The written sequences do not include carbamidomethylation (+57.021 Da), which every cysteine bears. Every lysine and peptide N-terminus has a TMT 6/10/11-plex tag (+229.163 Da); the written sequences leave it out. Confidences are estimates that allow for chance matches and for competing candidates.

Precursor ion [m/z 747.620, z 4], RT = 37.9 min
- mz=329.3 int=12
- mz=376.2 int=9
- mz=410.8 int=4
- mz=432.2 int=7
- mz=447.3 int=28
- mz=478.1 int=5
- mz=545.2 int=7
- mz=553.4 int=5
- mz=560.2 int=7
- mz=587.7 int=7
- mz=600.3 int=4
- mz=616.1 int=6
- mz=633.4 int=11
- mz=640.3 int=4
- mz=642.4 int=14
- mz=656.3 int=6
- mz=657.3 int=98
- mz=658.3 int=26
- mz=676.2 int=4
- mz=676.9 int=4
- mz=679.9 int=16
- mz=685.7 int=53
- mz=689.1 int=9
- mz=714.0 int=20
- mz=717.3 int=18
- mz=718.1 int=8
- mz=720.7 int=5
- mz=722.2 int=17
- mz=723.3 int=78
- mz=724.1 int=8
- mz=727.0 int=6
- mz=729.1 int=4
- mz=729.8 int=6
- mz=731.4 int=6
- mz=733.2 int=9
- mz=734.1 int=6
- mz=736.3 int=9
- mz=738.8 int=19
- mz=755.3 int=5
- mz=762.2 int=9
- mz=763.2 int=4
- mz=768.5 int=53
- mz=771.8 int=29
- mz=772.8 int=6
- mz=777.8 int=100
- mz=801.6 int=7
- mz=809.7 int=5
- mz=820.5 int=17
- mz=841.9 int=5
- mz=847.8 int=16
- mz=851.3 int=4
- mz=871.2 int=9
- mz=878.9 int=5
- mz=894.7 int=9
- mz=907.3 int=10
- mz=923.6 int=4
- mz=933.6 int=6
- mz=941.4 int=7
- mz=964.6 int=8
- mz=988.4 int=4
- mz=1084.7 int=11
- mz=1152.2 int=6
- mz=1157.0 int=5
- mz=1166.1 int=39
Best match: EWGYASHNGPDHWHELYPIAK + a sodium ion in place of a proton (+21.982 Da) (site open)
Reliability: 0.90
Could also be: none
Taxon: Mus musculus
Identified fragments:
- mz=329.3 int=12 "y4++"
- mz=376.2 int=9 "y1"
- mz=410.8 int=4 "y5++"
- mz=432.2 int=7 "none"
- mz=447.3 int=28 "y2"
- mz=478.1 int=5 "none"
- mz=545.2 int=7 "b2"
- mz=553.4 int=5 "none"
- mz=560.2 int=7 "y3"
- mz=587.7 int=7 "b8++"
- mz=600.3 int=4 "none"
- mz=616.1 int=6 "none"
- mz=633.4 int=11 "none"
- mz=640.3 int=4 "none"
- mz=642.4 int=14 "none"
- mz=656.3 int=6 "none"
- mz=657.3 int=98 "y4"
- mz=658.3 int=26 "y4 isotope"
- mz=676.2 int=4 "none"
- mz=676.9 int=4 "none"
- mz=679.9 int=16 "none"
- mz=685.7 int=53 "b15+++"
- mz=689.1 int=9 "y15+++"
- mz=714.0 int=20 "none"
- mz=717.3 int=18 "none"
- mz=718.1 int=8 "none"
- mz=720.7 int=5 "none"
- mz=722.2 int=17 "none"
- mz=723.3 int=78 "b16+++"
- mz=724.1 int=8 "none"
- mz=727.0 int=6 "none"
- mz=729.1 int=4 "none"
- mz=729.8 int=6 "none"
- mz=731.4 int=6 "none"
- mz=733.2 int=9 "b11++"
- mz=734.1 int=6 "none"
- mz=736.3 int=9 "none"
- mz=738.8 int=19 "none"
- mz=755.3 int=5 "none"
- mz=762.2 int=9 "y10++"
- mz=763.2 int=4 "none"
- mz=768.5 int=53 "none"
- mz=771.8 int=29 "none"
- mz=772.8 int=6 "none"
- mz=777.8 int=100 "b17+++"
- mz=801.6 int=7 "none"
- mz=809.7 int=5 "none"
- mz=820.5 int=17 "y5"
- mz=841.9 int=5 "none"
- mz=847.8 int=16 "b19+++"
- mz=851.3 int=4 "none"
- mz=871.2 int=9 "none"
- mz=878.9 int=5 "y12++"
- mz=894.7 int=9 "b13++"
- mz=907.3 int=10 "y13++"
- mz=923.6 int=4 "none"
- mz=933.6 int=6 "y6"
- mz=941.4 int=7 "none"
- mz=964.6 int=8 "y14++"
- mz=988.4 int=4 "none"
- mz=1084.7 int=11 "b16++"
- mz=1152.2 int=6 "none"
- mz=1157.0 int=5 "none"
- mz=1166.1 int=39 "b17++"

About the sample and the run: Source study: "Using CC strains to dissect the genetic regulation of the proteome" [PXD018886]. Sample source (organism): Mus musculus. Sample conditions: material: liver; strain: Collaborative Cross inbred strains (mixed); mixed: 10 Collaborative Cross mice of both sexes plus pooled reference channel. The proteins underwent trypsin digestion. Spectra from Orbitrap Fusion Lumos, fragmentation method CID. The fragment scans are low resolution (about ±0.5 m/z).